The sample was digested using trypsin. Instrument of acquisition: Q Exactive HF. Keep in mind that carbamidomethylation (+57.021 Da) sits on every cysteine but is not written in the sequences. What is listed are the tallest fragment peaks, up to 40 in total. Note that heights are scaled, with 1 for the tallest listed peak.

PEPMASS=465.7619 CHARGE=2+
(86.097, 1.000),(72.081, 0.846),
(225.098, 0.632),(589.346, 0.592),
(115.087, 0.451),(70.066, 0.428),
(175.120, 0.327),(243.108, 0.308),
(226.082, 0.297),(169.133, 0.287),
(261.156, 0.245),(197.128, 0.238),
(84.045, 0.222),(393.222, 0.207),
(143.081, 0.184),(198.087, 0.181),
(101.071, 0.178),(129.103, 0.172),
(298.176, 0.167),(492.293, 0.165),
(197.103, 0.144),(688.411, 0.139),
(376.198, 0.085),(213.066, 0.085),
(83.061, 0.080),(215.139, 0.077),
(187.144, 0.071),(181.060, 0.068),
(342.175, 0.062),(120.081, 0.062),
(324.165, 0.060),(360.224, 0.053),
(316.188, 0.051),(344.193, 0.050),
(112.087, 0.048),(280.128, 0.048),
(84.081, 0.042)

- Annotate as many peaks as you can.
  * 175.120 = y1 +R
* 393.222 = y3 +FA
* 492.293 = y4 +V
* 589.346 = y5 +P
* 688.411 = y6 +V
* 243.108 = b2 +QN
* 342.175 = b3 +V
* 376.198 = y3-NH3
* 225.098 = b2-H2O
* 226.082 = b2-NH3
* 324.165 = b3-H2O
* 101.071 = a1
* 169.133 = internal VP-CO
* 197.128 = internal VP
* 344.193 = internal PVF
* 70.066 = imm P
* 72.081 = imm V
* 84.045 = imm Q-NH3
* 112.087 = imm R-NH3
* 120.081 = imm F

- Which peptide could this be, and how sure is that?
  QNVPVFAR (0.99)

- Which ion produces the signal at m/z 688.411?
  m/z 688.411, ion y6, the last 6 residues (VPVFAR), charge 1+.

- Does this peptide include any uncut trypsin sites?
  None were missed.